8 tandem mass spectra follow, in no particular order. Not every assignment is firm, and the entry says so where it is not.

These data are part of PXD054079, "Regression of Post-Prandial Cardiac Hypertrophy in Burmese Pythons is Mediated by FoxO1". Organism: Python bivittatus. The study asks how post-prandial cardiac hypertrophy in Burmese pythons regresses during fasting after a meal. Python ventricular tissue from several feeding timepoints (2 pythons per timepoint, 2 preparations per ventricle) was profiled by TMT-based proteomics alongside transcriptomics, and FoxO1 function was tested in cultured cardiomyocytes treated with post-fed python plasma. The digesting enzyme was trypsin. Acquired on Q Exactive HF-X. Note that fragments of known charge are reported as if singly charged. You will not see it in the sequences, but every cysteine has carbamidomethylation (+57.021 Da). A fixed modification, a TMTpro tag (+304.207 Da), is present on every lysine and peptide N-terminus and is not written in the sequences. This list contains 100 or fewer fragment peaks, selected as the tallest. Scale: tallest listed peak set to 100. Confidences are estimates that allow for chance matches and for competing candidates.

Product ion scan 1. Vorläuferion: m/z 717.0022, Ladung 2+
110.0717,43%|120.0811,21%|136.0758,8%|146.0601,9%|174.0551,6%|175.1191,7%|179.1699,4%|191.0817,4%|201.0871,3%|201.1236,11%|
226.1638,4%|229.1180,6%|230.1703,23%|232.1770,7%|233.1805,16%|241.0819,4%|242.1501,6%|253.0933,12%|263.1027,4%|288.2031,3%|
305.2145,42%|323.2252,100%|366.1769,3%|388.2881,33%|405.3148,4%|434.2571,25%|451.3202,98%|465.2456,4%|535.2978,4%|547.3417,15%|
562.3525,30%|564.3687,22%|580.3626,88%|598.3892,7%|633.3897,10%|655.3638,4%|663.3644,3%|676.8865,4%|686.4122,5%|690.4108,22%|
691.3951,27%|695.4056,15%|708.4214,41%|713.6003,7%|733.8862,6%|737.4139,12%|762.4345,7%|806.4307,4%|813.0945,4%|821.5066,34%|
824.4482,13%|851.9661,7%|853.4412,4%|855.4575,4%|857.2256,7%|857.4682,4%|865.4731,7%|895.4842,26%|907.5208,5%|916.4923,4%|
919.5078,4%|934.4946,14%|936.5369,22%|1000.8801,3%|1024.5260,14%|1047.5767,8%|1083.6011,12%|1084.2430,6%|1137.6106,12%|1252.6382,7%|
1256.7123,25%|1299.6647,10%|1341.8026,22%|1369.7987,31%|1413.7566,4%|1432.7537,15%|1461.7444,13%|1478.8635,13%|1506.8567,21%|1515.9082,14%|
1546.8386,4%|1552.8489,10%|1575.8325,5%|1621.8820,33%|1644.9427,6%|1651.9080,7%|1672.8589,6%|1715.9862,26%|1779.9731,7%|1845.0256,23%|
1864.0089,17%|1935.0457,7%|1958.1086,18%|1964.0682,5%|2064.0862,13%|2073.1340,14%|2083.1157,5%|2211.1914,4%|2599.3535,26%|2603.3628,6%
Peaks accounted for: none
Hits: no peptide assigned

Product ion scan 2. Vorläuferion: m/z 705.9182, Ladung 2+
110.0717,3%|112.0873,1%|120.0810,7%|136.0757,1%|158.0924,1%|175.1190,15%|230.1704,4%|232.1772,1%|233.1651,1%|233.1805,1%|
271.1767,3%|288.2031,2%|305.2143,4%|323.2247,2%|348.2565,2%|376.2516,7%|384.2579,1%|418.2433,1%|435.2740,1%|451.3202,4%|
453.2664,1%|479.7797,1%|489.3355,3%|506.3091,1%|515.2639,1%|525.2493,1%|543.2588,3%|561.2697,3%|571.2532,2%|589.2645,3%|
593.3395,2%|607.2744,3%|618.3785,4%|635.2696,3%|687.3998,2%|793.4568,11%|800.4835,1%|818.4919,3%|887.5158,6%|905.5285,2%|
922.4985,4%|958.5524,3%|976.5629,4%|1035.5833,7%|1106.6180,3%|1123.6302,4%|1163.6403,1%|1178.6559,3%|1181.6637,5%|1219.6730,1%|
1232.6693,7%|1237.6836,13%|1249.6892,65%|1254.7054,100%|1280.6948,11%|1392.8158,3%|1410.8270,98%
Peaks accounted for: {"y1 +R": 175.1190, "y2 +I": 288.2031, "y3 +F": 435.2740, "y4 +A": 506.3091, "y5 +S": 593.3395, "y7 +SI": 793.4568, "y8 +E": 922.4985, "y9 +L": 1035.5833, "b1 +A": 376.2516, "b2 +L": 489.3355, "b3 +E": 618.3785, "b5 +SI": 818.4919, "b6 +S": 905.5285, "b7 +A": 976.5629, "b8 +F": 1123.6302, "y1-NH3": 158.0924, "y2-NH3": 271.1767, "y3-NH3": 418.2433, "b4-H2O": 687.3998, "b5-H2O": 800.4835, "b6-H2O": 887.5158, "b7-H2O": 958.5524, "a1": 348.2565, "prec": 1410.8270, "R-NH3 immonium": 112.0873, "F immonium": 120.0810, "intact tag": 305.2143}
Hits: {"ALESISAFIR": "99%"}
Error: +1.1 ppm | Protein: Methyltransferase-like 26 (METTL26, A0A9F5J8E8) | Location: 65-74 | Taxon: Python bivittatus

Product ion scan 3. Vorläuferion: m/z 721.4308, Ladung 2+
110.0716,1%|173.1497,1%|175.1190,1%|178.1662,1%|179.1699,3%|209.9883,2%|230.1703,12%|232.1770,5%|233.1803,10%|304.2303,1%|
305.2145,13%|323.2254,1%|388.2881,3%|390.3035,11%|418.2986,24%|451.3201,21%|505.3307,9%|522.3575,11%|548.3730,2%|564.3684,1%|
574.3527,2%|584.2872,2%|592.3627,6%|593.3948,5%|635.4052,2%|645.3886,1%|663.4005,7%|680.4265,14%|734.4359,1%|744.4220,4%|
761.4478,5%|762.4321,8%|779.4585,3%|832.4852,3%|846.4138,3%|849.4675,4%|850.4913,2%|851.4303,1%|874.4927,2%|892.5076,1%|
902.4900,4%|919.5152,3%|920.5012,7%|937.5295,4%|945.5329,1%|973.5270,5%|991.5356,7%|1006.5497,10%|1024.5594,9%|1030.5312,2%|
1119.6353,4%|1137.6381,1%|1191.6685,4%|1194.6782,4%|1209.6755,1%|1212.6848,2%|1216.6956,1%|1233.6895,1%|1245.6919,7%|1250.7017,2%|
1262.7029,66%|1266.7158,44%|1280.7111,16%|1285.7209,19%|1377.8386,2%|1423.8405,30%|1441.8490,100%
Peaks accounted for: none
Hits: unidentified

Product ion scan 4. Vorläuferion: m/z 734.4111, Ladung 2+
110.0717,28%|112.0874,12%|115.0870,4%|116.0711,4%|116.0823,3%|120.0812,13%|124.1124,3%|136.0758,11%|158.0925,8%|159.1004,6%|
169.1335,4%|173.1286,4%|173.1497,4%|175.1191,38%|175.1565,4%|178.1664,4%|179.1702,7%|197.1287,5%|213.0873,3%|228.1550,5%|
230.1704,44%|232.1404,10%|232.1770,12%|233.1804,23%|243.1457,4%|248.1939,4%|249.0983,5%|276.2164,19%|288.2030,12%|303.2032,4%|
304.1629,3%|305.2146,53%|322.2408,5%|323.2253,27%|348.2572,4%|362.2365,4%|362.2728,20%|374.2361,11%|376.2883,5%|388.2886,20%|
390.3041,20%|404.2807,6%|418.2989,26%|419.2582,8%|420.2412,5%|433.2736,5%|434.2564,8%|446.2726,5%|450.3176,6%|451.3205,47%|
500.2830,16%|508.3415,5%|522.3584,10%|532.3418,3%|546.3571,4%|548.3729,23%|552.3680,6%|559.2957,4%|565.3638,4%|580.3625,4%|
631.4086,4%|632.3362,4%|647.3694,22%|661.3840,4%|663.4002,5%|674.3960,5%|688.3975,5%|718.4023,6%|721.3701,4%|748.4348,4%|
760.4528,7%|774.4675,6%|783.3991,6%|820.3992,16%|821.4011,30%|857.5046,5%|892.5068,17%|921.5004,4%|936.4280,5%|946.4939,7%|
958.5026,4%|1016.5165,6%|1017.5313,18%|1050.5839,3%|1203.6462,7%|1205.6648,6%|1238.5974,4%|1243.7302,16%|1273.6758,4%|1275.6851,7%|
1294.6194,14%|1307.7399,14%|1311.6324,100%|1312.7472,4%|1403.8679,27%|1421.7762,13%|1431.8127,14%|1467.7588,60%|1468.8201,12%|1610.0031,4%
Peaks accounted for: none
Hits: unidentified

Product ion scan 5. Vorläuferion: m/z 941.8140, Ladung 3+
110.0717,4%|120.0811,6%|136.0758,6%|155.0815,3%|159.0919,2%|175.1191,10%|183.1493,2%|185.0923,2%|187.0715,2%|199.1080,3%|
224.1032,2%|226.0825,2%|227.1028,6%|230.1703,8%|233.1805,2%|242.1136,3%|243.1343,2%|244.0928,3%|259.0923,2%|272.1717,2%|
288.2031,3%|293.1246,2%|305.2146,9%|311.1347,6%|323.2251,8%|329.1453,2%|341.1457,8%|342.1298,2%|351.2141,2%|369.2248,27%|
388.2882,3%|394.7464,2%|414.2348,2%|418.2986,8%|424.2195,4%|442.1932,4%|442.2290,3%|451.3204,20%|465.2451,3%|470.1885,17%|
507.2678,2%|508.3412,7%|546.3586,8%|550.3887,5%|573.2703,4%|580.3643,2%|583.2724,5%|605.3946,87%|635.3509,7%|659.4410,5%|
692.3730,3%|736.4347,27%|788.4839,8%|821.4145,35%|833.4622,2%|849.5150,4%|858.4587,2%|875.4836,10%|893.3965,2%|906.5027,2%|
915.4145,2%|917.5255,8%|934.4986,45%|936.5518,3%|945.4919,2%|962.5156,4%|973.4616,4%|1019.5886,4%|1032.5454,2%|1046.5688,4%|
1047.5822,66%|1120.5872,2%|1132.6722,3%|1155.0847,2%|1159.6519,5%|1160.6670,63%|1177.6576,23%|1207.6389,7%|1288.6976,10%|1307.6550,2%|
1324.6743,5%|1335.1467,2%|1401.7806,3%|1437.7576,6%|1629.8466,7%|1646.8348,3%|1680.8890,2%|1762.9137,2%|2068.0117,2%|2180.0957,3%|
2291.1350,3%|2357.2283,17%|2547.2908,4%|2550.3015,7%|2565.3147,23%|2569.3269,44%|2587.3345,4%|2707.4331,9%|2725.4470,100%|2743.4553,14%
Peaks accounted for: none
Hits: unidentified

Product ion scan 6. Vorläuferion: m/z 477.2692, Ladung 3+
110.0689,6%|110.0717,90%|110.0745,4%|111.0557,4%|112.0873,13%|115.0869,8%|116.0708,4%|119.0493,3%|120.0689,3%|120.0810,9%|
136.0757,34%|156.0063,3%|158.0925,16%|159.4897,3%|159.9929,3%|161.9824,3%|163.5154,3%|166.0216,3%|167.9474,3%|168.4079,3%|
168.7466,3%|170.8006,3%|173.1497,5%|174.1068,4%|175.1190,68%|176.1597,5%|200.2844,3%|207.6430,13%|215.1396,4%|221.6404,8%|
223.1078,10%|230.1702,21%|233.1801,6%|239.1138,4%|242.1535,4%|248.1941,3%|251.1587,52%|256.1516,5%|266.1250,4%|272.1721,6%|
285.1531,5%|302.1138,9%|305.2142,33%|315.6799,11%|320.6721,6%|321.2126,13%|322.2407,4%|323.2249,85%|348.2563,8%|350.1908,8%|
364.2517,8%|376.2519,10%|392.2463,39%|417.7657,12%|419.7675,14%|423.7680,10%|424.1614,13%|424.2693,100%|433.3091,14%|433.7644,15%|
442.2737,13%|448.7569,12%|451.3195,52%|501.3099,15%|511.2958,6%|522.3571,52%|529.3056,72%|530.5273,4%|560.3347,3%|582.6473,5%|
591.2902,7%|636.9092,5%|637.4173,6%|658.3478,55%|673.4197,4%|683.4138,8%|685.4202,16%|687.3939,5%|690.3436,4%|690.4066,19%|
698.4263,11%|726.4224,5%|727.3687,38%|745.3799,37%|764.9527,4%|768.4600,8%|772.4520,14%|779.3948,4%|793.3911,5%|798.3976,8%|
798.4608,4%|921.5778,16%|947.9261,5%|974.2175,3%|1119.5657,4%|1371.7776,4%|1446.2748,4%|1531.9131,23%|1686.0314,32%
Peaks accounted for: {"y1 +K": 451.3195, "y2 +A": 522.3571, "y3 +Y": 685.4202, "y4 +S": 772.4520, "b1 +S": 392.2463, "b2 +H": 529.3056, "b3 +E": 658.3478, "b4 +S": 745.3799, "y1-H2O": 433.3091, "b2-H2O": 511.2958, "b2-H2O 2+": 256.1516, "b3-H2O 2+": 320.6721, "b4-H2O": 727.3687, "a1": 364.2517, "a2": 501.3099, "H immonium": 110.0717, "Y immonium": 136.0757, "intact tag": 305.2142}
Hits: {"SHESYAK": "90%"}
Error: -0.0 ppm | Protein: L-amino-acid oxidase (LOC103065615, A0A9F2RD53) | Location: 180-186 | Taxon: Python bivittatus

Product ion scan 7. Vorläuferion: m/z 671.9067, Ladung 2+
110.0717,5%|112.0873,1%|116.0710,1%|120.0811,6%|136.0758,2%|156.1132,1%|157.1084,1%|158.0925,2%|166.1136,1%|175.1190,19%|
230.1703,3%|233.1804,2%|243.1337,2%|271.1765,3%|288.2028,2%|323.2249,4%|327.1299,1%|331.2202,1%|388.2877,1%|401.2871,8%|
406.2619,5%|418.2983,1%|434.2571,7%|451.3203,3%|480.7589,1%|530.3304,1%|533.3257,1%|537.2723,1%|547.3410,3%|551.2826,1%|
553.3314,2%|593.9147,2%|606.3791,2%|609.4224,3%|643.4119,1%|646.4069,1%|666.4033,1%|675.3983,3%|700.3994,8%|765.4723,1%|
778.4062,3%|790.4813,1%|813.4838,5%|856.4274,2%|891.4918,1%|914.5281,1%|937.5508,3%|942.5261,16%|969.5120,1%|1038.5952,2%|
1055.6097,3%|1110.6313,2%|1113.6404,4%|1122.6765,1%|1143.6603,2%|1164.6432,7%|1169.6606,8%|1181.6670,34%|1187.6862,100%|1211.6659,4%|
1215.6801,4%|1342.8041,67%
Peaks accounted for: {"y1 +R": 175.1190, "y2 +I": 288.2028, "y3 +I": 401.2871, "y4 +E": 530.3304, "y5 +L": 643.4119, "y6 +F": 790.4813, "y7 +F": 937.5508, "b1 +T": 406.2619, "b2 +F": 553.3314, "b3 +F": 700.3994, "b4 +L": 813.4838, "b5 +E": 942.5261, "b6 +I": 1055.6097, "y1-H2O": 157.1084, "y1-NH3": 158.0925, "y2-NH3": 271.1765, "a5": 914.5281, "prec": 1342.8041, "internal FFLE": 537.2723, "R-NH3 immonium": 112.0873, "F immonium": 120.0811}
Hits: {"TFFLEIIR": "98%"}
Error: +0.5 ppm | Protein: Target of EGR1 protein 1 (TOE1, A0A9F2NG88) | Location: 194-201 | Taxon: Python bivittatus

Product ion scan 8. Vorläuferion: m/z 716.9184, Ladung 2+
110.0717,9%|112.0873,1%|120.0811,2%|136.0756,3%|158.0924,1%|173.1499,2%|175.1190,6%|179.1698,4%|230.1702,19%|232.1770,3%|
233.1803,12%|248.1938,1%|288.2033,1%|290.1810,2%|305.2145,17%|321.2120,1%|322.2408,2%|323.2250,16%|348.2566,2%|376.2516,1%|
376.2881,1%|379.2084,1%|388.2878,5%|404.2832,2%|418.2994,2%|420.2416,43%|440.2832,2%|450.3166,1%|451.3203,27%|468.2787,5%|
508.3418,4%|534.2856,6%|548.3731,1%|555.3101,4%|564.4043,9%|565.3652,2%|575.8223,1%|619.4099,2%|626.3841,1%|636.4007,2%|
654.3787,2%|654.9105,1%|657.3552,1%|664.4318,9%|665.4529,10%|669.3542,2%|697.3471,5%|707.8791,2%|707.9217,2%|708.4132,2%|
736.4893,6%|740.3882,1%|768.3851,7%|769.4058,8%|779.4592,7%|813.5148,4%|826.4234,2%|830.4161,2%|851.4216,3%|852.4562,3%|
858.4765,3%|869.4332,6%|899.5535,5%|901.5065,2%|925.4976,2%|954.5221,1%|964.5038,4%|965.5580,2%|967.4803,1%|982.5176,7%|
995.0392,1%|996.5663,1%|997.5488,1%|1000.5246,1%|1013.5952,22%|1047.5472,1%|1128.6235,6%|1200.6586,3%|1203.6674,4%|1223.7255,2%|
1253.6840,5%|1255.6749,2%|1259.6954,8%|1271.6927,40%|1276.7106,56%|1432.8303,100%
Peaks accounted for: none
Hits: no peptide assigned